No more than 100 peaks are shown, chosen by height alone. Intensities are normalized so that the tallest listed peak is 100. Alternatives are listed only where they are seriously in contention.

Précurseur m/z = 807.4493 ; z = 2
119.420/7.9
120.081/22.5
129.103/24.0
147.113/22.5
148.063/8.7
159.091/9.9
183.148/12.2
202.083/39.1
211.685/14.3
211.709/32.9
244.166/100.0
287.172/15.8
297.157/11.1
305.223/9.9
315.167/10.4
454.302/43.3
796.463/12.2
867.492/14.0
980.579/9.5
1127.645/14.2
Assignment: SGGLATFLAGGEVPIPK
Reliability: 99%
PTMs: none | Calculated mass: 1612.8825 Da | Precursor error: +1.0 ppm | Intensity explained: 78% | Bond coverage: 9 of 16 | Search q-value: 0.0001 | Observed mass: 1612.884 Da | Order not fixed by the main ion series: S1-G3, A5-T6, G10-V13, P14-I15
Explained peaks: 120.081 F immonium, 129.103 y1-18, 147.113 y1, 202.083 b3, 244.166 y2, 287.172 a4, 297.157 b4-18, 315.167 b4, 454.302 y4, 796.463 y8, 867.492 y9, 980.579 y10, 1127.645 y11

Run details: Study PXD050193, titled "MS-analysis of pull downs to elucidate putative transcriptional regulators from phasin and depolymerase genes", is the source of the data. Biological source: Cupriavidus necator H16. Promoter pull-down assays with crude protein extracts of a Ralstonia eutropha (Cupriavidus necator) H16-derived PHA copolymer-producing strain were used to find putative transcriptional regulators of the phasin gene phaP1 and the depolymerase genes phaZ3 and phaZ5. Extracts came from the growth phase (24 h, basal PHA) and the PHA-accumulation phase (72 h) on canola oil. Biotinylated promoter DNA on streptavidin magnetic beads pulled down proteins from French-press lysates. Eluates were separated by SDS-PAGE, then in-gel reduced, alkylated and trypsin-digested, and desalted on C18 StageTips. Analysis used a 50 cm C18 nanoLC column on a Q Exactive HF, DDA top10 HCD. Experimental condition: strain: Re2058/pCB113 (derived from H16); material: promoter pull-down eluate from crude protein extract; medium: mineral salts medium with canola oil and urea; treatment: promoter DNA pull-down. The enzyme used for digestion was trypsin. Which instrument? Q Exactive HF. Where isotope peaks gave a fragment's charge, it was converted to its singly charged m/z.